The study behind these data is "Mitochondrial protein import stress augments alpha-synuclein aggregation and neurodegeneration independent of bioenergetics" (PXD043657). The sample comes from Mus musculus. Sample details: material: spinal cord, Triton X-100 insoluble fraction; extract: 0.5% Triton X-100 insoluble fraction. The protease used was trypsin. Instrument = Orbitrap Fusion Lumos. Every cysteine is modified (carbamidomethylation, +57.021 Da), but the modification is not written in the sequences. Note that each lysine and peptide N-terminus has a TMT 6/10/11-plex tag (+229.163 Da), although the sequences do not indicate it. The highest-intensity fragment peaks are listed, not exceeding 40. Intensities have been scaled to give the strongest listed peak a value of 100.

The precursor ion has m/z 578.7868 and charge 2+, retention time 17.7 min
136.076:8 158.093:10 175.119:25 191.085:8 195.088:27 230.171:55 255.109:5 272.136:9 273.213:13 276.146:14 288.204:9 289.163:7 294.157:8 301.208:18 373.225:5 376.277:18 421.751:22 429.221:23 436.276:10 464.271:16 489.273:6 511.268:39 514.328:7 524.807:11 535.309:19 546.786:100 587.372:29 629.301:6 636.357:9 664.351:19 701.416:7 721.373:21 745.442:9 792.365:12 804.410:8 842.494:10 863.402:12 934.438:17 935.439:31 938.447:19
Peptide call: AYAEGM(+15.99)NR, 99%
Monoisotopic mass: 1155.5545 Da
Precursor error: +3.9 ppm
Intensity explained: 55%
Protein match: Citrate synthase, mitochondrial (Cs, Q9CZU6)
Observed mass: 1155.559 Da
Residues whose order the peaks leave open: none
Peak labels:
175.119: y1
289.163: y2
301.208: b1
464.271: b2
535.309: b3
664.351: b4
721.373: b5
158.093: y1-NH3
272.136: y2-NH3
429.221: y4-CH4SO
629.301: y6-CH4SO
792.365: y7-CH4SO
804.410: b6-CH4SO
273.213: a1
436.276: a2
636.357: a4
546.786: prec-CH4SO++
136.076: imm. Y
230.171: whole tag